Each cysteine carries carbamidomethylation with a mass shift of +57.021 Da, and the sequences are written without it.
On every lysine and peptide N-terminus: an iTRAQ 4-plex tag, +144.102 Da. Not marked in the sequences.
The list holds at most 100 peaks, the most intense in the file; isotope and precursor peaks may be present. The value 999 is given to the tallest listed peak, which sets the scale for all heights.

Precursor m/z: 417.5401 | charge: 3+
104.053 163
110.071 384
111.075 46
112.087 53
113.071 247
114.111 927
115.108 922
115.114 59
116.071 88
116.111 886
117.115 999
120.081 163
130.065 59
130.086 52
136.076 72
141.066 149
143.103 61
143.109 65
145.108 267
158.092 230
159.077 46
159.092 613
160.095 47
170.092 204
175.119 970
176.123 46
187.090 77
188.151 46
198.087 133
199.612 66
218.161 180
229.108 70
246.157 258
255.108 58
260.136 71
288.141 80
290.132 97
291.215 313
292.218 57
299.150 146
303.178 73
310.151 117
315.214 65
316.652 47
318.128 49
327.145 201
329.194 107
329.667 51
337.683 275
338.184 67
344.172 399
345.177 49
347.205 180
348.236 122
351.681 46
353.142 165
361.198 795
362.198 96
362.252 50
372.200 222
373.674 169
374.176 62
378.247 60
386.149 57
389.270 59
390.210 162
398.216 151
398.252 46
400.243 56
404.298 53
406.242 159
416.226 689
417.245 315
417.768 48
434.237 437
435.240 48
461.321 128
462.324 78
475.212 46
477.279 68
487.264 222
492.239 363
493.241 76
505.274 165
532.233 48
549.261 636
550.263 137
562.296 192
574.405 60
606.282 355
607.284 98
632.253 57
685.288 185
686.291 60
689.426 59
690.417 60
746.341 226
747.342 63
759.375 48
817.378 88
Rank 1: TTSAGT[Dehydrated]GGMWR
Confidence: probable
Theoretical neutral mass: 1249.5995 Da; Intensity explained: 68%; Bonds covered: 10 of 10; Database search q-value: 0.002
Fragment assignments: 117.115 -> reporter, 175.119 -> y1, 114.111 -> reporter, 115.108 -> reporter, 116.111 -> reporter, 361.198 -> y2, 549.261 -> y4, 159.092 -> Imm-W, 434.237 -> b3, 344.172 -> y2-NH3, 492.239 -> y3, 606.282 -> y5, 145.108 -> intact tag, 246.157 -> b1, 113.071 -> internal GT[Dehydrated]-CO, 158.092 -> y1-NH3, 746.341 -> y7, 487.264 -> b4-H2O, 562.296 -> b5, 218.161 -> a1, 347.205 -> b2, 373.674 -> y7²⁺, 505.274 -> b4, 104.053 -> Imm-M, 406.242 -> a3, 141.066 -> internal GT[Dehydrated], 550.263 -> y4 iso1, 198.087 -> internal GT[Dehydrated]G, 329.194 -> b2-H2O, 607.284 -> y5 iso1, 290.132 -> internal MW-CO, 362.198 -> y2 iso1, 817.378 -> y8, 493.241 -> y3 iso1, 477.279 -> a4, 747.342 -> y7 iso1, 374.176 -> y7²⁺ iso1, 115.114 -> reporter, 255.108 -> internal GT[Dehydrated]GG, 112.087 -> Imm-R-NH3, 318.128 -> internal MW, 345.177 -> y2-NH3 iso1, 759.375 -> b8, 435.240 -> b3 iso1, 532.233 -> y4-NH3, 160.095 -> Imm-W iso1, 475.212 -> y3-NH3, 159.077 -> internal SA, 176.123 -> y1 iso1

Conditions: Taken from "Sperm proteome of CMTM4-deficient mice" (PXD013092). Source organism: Mus musculus. Sample details: material: sperm; itraq mix: Cmtm4 knockout and wild type. The protein sample was treated with trypsin for digestion. Mass spectrometer used: Q Exactive.